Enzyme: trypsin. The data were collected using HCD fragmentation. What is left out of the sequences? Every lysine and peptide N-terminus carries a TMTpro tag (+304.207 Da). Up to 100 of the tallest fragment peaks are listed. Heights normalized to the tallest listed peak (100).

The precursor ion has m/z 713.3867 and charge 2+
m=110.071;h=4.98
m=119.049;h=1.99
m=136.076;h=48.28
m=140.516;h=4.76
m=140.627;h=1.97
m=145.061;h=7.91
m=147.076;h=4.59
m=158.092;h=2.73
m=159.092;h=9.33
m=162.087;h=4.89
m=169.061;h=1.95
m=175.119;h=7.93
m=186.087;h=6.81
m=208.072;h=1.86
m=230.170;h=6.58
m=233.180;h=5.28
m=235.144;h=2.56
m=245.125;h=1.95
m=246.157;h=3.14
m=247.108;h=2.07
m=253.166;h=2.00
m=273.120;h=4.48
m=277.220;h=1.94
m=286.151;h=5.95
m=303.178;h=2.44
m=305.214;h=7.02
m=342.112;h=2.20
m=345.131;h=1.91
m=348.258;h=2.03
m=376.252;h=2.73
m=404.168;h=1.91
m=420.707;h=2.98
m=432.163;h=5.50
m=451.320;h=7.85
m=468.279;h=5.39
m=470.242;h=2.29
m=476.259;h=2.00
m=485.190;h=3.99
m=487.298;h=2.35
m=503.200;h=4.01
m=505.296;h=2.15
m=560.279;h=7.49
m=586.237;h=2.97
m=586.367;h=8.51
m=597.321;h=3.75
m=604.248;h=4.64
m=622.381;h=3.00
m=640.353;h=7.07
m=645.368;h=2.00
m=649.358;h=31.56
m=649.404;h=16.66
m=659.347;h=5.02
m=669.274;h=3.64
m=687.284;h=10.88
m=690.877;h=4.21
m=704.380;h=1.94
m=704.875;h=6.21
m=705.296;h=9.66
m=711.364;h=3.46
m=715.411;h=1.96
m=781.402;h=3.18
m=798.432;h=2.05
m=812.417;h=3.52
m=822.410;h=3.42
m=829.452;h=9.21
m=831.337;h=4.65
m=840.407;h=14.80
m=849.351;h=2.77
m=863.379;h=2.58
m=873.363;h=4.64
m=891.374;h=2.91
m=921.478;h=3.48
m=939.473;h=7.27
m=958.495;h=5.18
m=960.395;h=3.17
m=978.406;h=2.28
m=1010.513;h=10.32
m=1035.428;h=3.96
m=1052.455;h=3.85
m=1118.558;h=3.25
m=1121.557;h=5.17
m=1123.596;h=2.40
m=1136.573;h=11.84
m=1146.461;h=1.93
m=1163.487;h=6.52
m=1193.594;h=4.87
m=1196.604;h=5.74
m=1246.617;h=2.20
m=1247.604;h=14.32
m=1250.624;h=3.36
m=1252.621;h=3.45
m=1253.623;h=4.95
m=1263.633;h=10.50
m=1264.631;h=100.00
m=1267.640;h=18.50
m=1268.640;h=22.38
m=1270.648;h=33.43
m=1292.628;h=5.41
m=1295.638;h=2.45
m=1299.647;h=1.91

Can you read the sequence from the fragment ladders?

The precursor ion at m/z 713.3867 carries charge 2+, so its neutral mass is 1424.759 Da.

y series | from C-terminus | start H2O + H+ (19.018):
y1 147.076: +128.058 = Q
y2 303.178: +156.102 = R
y4 487.298: +184.120 = maybe A + L/I; order not shown
y5 586.367: +99.069 = V
y6 715.411: +129.044 = E
y7 829.452: +114.041 = N
y8 958.495: +129.043 = E
Interval from the last y ion to the full peptide (MH+): 467.27 = Y with the terminal +304.21

b ladder as read from the N-terminus, with a proton (1.007) as the base:
b1 468.279: +467.272 = Y with the terminal +304.21
b2 597.321: +129.042 = E
b3 711.364: +114.043 = N
b4 840.407: +129.043 = E
b5 939.473: +99.066 = V
b6 1010.513: +71.040 = A
b7 1123.596: +113.083 = L/I
Final b -> MH+ less water: 284.16 = maybe Q + R; order not shown

The peptide YENEVALRQ is the match, with a theoretical mass of 1424.758 Da. The mass differences alone cannot distinguish L from I.

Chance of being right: 99%
Interpreted peaks: 136.08 = immonium Y, 147.08 = y(1), 286.15 = y(2)-NH3, 303.18 = y(2), 305.21 = intact tag, 468.28 = b(1), 487.30 = y(4), 586.37 = y(5), 597.32 = b(2), 640.35 = b(8)++, 704.38 = parent-H2O++, 704.88 = parent-NH3++, 711.36 = b(3), 715.41 = y(6), 812.42 = a(4), 829.45 = y(7), 840.41 = b(4), 939.47 = b(5), 958.50 = y(8), 1010.51 = b(6), 1123.60 = b(7)